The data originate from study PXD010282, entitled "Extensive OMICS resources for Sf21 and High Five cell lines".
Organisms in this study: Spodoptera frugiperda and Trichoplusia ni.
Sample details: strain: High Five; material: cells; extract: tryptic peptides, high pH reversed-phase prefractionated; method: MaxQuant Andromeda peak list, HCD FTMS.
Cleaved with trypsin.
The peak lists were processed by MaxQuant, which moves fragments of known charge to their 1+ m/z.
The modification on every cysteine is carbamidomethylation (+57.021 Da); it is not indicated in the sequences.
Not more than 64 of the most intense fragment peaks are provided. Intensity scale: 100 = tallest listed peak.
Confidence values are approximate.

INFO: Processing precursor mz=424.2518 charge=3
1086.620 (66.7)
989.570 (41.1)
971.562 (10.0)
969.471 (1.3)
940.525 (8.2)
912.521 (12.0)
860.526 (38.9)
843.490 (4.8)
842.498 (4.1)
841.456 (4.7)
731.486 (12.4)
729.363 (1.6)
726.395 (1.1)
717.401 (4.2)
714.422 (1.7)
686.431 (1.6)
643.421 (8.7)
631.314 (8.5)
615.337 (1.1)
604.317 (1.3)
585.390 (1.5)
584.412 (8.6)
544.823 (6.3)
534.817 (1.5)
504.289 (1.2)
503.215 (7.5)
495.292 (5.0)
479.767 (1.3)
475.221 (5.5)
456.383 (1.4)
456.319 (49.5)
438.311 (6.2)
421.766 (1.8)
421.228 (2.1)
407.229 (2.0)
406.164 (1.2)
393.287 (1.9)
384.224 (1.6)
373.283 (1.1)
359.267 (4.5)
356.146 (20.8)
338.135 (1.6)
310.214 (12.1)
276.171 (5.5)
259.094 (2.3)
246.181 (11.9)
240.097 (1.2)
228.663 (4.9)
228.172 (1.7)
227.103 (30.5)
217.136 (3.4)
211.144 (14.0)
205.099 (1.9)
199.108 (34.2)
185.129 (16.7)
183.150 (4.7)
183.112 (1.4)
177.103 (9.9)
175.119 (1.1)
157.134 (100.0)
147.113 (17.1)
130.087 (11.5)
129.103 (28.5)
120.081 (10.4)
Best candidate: AIPEEFKPLVK
Probability correct: 0.99
Modified residues: none | Chemical formula: C61H99N13O16 | Monoisotopic mass: 1269.7333 Da | Explained intensity: 86% | Cleavages seen: 9 of 10 | Organism: Trichoplusia ni | Order not fixed by the main ion series: A1-I2
Peak identities: 120.081 (Imm-F) | 129.103 (y1-H2O) | 130.087 (y1-NH3) | 147.113 (y1) | 157.134 (a2) | 183.150 (int. IP-CO) | 185.129 (b2) | 199.108 (int. PE-CO) | 211.144 (int. IP) | 227.103 (int. PE) | 228.172 (y2-H2O) | 228.663 (y4(2+)) | 246.181 (y2) | 259.094 (int. EE) | 276.171 (int. FK) | 310.214 (int. PLV) | 338.135 (int. PEE-H2O) | 356.146 (int. PEE) | 359.267 (y3) | 406.164 (int. EEF) | 421.766 (y7-H2O(2+)) | 438.311 (y4-H2O) | 456.319 (y4) | 495.292 (y8(2+)) | 503.215 (int. PEEF) | 504.289 (b9-H2O(2+)) | 584.412 (y5) | 631.314 (int. PEEFK) | 731.486 (y6) | 843.490 (y7-NH3) | 860.526 (y7) | 971.562 (y8-H2O) | 989.570 (y8) | 1086.620 (y9)